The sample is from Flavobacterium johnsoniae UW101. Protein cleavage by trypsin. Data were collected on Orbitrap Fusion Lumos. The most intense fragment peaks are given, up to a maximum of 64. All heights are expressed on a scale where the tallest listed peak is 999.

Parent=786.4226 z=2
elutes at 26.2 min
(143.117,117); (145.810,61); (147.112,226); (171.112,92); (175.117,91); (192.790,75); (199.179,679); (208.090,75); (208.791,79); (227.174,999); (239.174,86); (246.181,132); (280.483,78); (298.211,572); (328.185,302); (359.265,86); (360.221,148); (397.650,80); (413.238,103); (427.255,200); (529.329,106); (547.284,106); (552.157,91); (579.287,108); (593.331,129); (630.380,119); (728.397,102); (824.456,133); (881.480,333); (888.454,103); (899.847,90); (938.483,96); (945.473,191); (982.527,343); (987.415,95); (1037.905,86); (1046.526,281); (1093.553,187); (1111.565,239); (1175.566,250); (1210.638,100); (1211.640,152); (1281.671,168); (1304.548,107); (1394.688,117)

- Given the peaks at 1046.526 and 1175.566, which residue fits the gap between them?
  A gap of 129.040 fits glutamate (E), residue mass 129.043.

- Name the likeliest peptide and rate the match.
  ILAVETGGHTSM[+15.9949]IVK (confident, 99%)

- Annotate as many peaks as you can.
  147.112 -> y1 | 246.181 -> y2 | 359.265 -> y3 | 593.331 -> y5 | 888.454 -> y8 | 945.473 -> y9 | 1046.526 -> y10 | 1175.566 -> y11 | 227.174 -> b2 | 298.211 -> b3 | 529.329 -> y5-CH4SO | 630.380 -> y6-CH4SO | 824.456 -> y8-CH4SO | 881.480 -> y9-CH4SO | 982.527 -> y10-CH4SO | 1111.565 -> y11-CH4SO | 579.287 -> y11-H2O++ | 1210.638 -> y12-CH4SO | 1281.671 -> y13-CH4SO | 199.179 -> a2 | 143.117 -> internal AV-CO | 171.112 -> internal AV | 413.238 -> internal LAVE

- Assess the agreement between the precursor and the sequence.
  Compared with the calculated m/z (786.4267), the error amounts to -5.2 ppm.

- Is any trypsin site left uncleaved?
  No missed cleavages.

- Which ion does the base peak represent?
  The peak at m/z 227.174 comes from b2, that is, the first 2 residues (IL), charge 1+.